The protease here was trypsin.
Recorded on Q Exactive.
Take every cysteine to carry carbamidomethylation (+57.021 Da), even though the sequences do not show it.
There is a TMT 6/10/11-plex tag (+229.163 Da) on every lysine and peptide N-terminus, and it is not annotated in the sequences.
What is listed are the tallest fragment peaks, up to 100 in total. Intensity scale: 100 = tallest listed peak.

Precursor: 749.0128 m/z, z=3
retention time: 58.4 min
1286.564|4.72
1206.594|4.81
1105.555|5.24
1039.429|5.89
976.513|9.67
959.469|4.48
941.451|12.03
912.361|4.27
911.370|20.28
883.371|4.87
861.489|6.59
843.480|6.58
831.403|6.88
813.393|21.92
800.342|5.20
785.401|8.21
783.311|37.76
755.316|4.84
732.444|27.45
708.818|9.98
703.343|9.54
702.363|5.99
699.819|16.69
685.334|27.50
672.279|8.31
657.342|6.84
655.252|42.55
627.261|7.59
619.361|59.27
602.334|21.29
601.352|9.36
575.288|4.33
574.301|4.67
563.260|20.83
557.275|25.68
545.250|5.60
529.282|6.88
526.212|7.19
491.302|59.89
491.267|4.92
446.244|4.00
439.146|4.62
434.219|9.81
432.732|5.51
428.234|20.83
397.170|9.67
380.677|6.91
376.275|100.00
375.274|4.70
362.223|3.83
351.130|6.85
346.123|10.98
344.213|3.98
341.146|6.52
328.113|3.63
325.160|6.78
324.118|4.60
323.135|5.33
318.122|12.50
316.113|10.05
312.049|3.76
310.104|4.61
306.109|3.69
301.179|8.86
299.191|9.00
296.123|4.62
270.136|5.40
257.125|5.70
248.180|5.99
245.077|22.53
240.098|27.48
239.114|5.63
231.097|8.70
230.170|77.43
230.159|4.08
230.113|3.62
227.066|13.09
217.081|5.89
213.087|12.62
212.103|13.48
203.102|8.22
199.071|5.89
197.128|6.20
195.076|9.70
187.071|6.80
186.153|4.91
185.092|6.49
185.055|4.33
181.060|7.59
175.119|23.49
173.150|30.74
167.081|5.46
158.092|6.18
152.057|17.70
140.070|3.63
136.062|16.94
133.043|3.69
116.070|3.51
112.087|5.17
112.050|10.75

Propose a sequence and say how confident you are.
1) S[+79.9663]EEQQQTEDELQDK	0.99

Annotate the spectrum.
203.102,int TE-CO
212.103,int QT-H2O
213.087,int TE-H2O
217.081,int ED-CO
227.066,int ED-H2O
230.113,int QT
230.170,intact tag
231.097,int TE
245.077,int ED
257.125,int QQ
301.179,y3-H2O++
328.113,int TED-H2O
346.123,int TED
376.275,y1
397.170,b1
428.234,b2-H3PO4
491.302,y2
526.212,b2
557.275,b3-H3PO4
601.352,y3-H2O
602.334,y3-NH3
619.361,y3
627.261,a3
655.252,b3
685.334,b4-H3PO4
732.444,y4
755.316,a4
783.311,b4
813.393,b5-H3PO4
843.480,y5-H2O
861.489,y5
883.371,a5
911.370,b5
941.451,b6-H3PO4
976.513,y6
1039.429,b6
1105.555,y7
1206.594,y8
1286.564,b9-H3PO4

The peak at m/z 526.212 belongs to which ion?
At m/z 526.212: b2, corresponding to the first 2 residues (SE), charge 1+.

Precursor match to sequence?
The mass error is -1.6 ppm, as the calculated m/z is 749.0140.

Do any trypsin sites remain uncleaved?
The peptide contains none.